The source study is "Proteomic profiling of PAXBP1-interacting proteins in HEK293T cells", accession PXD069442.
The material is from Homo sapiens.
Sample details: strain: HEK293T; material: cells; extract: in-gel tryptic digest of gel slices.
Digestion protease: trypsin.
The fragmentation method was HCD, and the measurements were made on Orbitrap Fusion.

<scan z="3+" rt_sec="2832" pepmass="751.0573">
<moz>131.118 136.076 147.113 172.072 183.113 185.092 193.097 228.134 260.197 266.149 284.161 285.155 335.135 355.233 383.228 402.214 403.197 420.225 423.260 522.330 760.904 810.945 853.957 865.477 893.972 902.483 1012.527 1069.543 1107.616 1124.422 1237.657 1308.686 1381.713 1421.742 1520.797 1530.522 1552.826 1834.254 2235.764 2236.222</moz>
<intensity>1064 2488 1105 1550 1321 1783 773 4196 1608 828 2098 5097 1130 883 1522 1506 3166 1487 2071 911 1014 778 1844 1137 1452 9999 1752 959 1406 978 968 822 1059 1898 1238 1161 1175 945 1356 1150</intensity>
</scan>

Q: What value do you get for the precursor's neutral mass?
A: The m/z less the proton mass (1.00728), all multiplied by 3, is 2250.150 Da.

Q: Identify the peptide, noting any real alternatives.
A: INGYPSVVNAENKNTQVYLK
Certainty: 0.99

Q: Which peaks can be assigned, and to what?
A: 902.48 = y16^2+; 285.16 = b3; 228.13 = b2; 136.08 = Y immonium; 284.16 = internal PSV; 423.26 = y3; 1421.74 = y12; 853.96 = y15^2+; 185.09 = internal PS; 1012.53 = y18^2+; 260.20 = y2; 172.07 = internal NG; 383.23 = internal PSVV; 893.97 = y16-NH3^2+; 1107.62 = y9; 1520.80 = y13; 865.48 = y7; 335.14 = internal NGY; 147.11 = y1; 760.90 = y13^2+; 1069.54 = y19^2+; 522.33 = y4; 266.15 = internal PSV-H2O

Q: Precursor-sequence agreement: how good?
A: Referenced to the computed m/z of 751.0621, the error is -6.4 ppm.

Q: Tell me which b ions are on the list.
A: b2 and b3.

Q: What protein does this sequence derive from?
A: PAX3- and PAX7-binding protein 1 (PAXBP1, Q9Y5B6), residues 715 to 734.